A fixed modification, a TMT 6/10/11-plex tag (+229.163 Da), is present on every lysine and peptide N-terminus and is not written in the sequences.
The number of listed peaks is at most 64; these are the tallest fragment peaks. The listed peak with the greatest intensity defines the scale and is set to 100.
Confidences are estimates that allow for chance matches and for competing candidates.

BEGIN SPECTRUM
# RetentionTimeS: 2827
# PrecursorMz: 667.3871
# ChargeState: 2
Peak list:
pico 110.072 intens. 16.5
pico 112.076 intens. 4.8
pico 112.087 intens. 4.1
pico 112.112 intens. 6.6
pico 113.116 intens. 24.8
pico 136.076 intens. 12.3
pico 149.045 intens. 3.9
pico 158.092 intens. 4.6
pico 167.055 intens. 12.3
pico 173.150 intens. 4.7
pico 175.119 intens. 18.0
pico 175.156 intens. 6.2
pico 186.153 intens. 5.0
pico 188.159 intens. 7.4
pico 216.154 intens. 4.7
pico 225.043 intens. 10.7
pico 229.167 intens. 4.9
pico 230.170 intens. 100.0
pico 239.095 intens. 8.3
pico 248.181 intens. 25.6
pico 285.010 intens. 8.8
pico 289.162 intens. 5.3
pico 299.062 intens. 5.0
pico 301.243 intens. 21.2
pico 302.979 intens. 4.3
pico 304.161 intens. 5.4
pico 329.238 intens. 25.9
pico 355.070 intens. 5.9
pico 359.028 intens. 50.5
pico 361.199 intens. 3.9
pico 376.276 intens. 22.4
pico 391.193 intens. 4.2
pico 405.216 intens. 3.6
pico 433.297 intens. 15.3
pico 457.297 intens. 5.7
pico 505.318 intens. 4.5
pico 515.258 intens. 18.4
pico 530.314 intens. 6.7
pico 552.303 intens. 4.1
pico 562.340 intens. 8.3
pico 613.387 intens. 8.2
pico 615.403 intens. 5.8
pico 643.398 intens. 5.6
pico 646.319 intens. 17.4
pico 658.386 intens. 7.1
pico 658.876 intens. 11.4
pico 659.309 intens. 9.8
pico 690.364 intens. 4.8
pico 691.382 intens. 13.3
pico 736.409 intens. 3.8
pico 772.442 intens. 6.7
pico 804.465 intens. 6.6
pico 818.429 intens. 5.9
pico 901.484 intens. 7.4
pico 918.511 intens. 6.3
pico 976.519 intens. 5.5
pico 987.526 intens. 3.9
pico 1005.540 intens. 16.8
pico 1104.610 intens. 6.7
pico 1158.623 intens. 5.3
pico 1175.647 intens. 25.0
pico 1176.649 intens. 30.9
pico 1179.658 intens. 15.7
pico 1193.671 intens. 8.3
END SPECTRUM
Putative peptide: VSNLEEGK, fairly high
Molecular formula: C52[13C]8H102N12[15N]2O19; Precursor neutral mass: 1332.760 Da
Marked peaks:
- cleaved tag, 230.170
- a(1), 301.243
- b(1), 329.238
- y(1), 376.276
- y(2), 433.297
- b(3), 530.314
- y(3), 562.340
- a(4), 615.403
- b(4), 643.398
- precursor-H2O²⁺, 658.386
- precursor-NH3²⁺, 658.876
- y(4), 691.382
- b(5), 772.442
- y(5), 804.465
- b(6), 901.484
- y(6), 918.511
- y(7)-H2O, 987.526
- y(7), 1005.540

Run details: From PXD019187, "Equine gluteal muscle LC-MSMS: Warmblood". Sample: Equus caballus. Sample conditions: strain: Warmblood; material: gluteus medius muscle; mixed groups: myofibrillar myopathy and control horses in one TMT10 set; extract: RIPA buffer protein extract, tryptic peptides. Digestion protease: trypsin. The instrument was Q Exactive HF.